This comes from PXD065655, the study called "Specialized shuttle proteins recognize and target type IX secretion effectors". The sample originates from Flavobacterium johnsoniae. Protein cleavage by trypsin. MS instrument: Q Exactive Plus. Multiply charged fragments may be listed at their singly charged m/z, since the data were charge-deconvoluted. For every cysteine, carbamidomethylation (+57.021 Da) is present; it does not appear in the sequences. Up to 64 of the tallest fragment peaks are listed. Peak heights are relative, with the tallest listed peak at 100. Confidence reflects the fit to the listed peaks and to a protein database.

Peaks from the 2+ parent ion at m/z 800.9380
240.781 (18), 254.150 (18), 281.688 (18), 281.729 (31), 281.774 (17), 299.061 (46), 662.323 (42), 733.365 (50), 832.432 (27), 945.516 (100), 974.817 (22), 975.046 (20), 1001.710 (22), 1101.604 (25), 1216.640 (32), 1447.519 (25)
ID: LGTLDGVLVAPGFGER
Posterior probability: 0.90
Mods: none | Calculated monoisotopic mass: 1599.8621 Da | Precursor mass error: -0.4 ppm | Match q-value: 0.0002 | Stretches of unproven order: L1-L4, G6-V7, P11-R16
Ions assigned: b3-18 at 254.15 | y6 at 662.32 | y7 at 733.37 | y8 at 832.43 | y9 at 945.52 | y11 at 1101.60 | y12 at 1216.64